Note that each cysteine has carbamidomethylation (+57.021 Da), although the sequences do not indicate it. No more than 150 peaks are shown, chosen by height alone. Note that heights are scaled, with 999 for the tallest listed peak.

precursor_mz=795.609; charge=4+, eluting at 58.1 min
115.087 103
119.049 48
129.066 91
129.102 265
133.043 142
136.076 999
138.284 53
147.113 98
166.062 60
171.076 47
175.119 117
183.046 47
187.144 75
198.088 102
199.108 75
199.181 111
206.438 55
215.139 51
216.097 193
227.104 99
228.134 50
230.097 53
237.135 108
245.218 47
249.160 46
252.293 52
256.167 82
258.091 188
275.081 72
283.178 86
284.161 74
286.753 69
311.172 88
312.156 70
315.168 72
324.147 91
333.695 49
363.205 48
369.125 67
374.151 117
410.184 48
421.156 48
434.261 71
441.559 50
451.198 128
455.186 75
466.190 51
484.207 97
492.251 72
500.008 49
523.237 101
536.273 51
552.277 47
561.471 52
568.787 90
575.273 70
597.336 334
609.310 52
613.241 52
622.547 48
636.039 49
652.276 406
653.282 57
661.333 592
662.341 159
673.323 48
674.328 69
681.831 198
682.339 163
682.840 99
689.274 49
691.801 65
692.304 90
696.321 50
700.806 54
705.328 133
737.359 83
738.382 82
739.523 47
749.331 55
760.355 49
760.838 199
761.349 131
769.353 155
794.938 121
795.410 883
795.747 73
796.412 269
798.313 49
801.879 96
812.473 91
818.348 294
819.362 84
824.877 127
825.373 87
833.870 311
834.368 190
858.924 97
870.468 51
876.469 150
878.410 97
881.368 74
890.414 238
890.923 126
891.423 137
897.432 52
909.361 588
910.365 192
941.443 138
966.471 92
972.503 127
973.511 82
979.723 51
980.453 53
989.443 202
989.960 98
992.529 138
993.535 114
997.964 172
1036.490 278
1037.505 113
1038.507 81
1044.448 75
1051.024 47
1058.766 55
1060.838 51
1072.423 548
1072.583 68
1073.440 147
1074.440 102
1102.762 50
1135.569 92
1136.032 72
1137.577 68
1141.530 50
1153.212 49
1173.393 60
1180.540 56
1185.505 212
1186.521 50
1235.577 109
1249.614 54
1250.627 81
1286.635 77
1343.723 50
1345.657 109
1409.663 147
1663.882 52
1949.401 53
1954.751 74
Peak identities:
mz,ion
136.076,imm(Y)
661.333,y5
909.361,b7
1072.423,b8
652.276,b5
597.336,y5-CH4SO
833.870,y13++
1036.490,y8
890.414,y14++
1185.505,b9
989.443,y16-NH3++
760.838,y12-NH3++
216.097,NT internal
910.365,b7 iso1
834.368,y13++ iso1
258.091,PC internal
997.964,y16++
662.341,y5 iso1
769.353,y12++
876.469,y7
133.043,imm(C(cam))
891.423,y14++ iso2
705.328,y11++
451.198,y3
824.877,y13-H2O++
890.923,y14++ iso1
175.119,y1
374.151,CNV internal
198.088,NT-H2O internal
523.237,b4
227.104,EP internal
801.879,y13-CH4SO++
1135.569,y9
692.304,b11-H2O++ iso1
825.373,y13-H2O++ iso1
1250.627,y10 iso1
199.108,EP-CO internal
187.144,TL-CO internal
455.186,b7++
881.368,a7
1136.032,y18++
275.081,CN internal
691.801,b11-H2O++
653.282,b5 iso1
749.331,b6
700.806,b11++
1249.614,y10
230.097,PC-CO internal
215.139,TL internal
696.321,y11-H2O++
228.134,IN internal
760.355,y12-H2O++
673.323,y11-CH4SO++
363.205,b3
421.156,PCY internal
First choice: KAYCEPCYINTLEQCNVCSKPIM(+15.99)ER
ID confidence: high, 99%
Cleavages seen: 18 of 24
Source protein: Lipoma-preferred partner (LPP, Q93052)
Organism: Homo sapiens
Neutral mass: 3178.407 Da
Residues whose order the peaks leave open: K1-Y3, N10-T11, S19-K20, P21-I22, M23-E24

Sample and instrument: organism=Homo sapiens. Sample conditions: clinical group: histologically normal; time: adult; material: urinary bladder; extract: SDS-PAGE gel protein fractionation; method: gel fractionation, LTQ Orbitrap Elite; fraction: 11. Cleavage enzyme: trypsin. Precursor fragmentation: HCD.